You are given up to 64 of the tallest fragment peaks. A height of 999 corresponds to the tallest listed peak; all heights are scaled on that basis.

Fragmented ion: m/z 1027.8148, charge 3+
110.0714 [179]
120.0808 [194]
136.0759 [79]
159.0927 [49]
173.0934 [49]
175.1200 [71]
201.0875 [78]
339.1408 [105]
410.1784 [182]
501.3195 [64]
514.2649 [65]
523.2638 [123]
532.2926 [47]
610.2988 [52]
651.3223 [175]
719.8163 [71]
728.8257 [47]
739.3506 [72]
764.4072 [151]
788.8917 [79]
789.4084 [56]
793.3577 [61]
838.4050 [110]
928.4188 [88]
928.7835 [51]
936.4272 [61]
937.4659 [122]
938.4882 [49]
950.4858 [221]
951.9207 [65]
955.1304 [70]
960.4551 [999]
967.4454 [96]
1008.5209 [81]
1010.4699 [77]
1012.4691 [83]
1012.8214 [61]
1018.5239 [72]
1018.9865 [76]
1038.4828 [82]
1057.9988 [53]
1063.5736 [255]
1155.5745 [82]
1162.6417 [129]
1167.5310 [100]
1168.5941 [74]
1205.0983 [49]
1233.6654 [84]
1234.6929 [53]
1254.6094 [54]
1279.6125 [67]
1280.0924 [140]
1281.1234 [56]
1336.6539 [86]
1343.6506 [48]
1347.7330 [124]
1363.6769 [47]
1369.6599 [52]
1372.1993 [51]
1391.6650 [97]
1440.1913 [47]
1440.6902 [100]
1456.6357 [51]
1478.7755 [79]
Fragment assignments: 514.2649 = y5, 651.3223 = y6 +H, 764.4072 = y7 +L, 950.4858 = y8 +W, 1063.5736 = y9 +L, 532.2926 = y9++, 1162.6417 = y10 +V, 1233.6654 = y11 +A, 1347.7330 = y12 +N, 1478.7755 = y13 +M, 1057.9988 = y19++, 1280.0924 = y23++, 1336.6539 = y24++ +L, 1440.6902 = y26++ +HA, 339.1408 = b3 +SNH, 410.1784 = b4 +A, 523.2638 = b5 +L, 610.2988 = b6 +S, 739.3506 = b7 +E, 838.4050 = b8 +V, 967.4454 = b9 +E, 1038.4828 = b10 +A, 1167.5310 = b11 +E, 1456.6357 = b14 +SDS, 728.8257 = b14++, 719.8163 = b14-H2O++, 793.3577 = b15-H2O++, 173.0934 = internal-EA-CO, 201.0875 = internal-EA, 110.0714 = Imm-H, 120.0808 = Imm-F, 159.0927 = Imm-W
Assignment: SNHALSEVEAESDSFMNAVLWLHTHLGS
Assignment confidence: very strong, 99%
Close rivals: none found
Chemical formula: C134H201N37O45S | Theoretical neutral mass: 3080.4298 Da | Explained intensity: 53% | Bond coverage: 20 of 27 | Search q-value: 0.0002 | Protein: Acylamino-acid-releasing enzyme (Apeh, P13676) | Order not fixed by the main ion series: S1-N2, S12-S14, T24-S28

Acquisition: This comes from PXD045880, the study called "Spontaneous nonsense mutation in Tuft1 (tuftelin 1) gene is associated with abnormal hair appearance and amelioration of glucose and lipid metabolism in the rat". The sample analysed here came from Rattus norvegicus. The sample: strain: BXH6 recombinant inbred; material: liver; genotype: wild type. The enzyme used for digestion was trypsin. Fragmentation by HCD; spectra measured on Orbitrap Exploris 480.